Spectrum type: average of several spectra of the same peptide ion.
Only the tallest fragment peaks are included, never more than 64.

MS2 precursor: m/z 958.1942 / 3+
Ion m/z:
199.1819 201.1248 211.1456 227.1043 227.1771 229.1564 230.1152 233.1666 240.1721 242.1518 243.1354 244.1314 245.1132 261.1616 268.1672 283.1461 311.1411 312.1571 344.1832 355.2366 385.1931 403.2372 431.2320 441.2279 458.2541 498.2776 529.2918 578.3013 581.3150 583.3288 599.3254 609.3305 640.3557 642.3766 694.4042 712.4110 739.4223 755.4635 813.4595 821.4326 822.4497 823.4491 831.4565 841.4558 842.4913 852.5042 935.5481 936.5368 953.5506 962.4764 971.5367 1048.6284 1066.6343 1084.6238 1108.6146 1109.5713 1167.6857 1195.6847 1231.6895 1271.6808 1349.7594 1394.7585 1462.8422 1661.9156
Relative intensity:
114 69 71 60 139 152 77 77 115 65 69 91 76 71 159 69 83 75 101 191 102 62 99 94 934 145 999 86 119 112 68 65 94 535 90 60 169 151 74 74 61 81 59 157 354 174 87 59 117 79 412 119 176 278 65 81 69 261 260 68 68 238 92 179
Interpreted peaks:
458.2541  y3 +PWR
529.2918  y4 +A
642.3766  y5 +L
755.4635  y6 +L
842.4913  y7 +S
971.5367  y8 +E
1084.6238  y9 +I
1231.6895  y10 +F
1394.7585  y11 +Y
227.1771  b2 +IL
355.2366  b3 +Q
640.3557  b6 +PGM
739.4223  b7 +V
852.5042  b8 +L
953.5506  b9 +T
1066.6343  b10 +I
1195.6847  b11 +E
441.2279  y3-NH3
1108.6146  y19-NH3^2
935.5481  b9-H2O
936.5368  b9-NH3
1048.6284  b10-H2O
199.1819  a2
1167.6857  a11
201.1248  internal-SL
233.1666  internal-FI-CO
242.1518  internal-LQ
243.1354  internal-IE
261.1616  internal-FI
283.1461  internal-QPG
311.1411  internal-YF
344.1832  internal-TIE
385.1931  internal-PGMV
498.2776  internal-PGMVL
599.3254  internal-PGMVLT
Possible peptides:
- ILQPGMVLTIEP[+15.9949]GIYFIESLLAPWR (confidence 98%)
Modified residues: oxidation on P12; Elemental formula: C137H214N30O35S; Matched intensity: 73%; Organism: Escherichia coli

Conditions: In terms of species, the sample is from Escherichia coli. MS/MS fragmentation: HCD.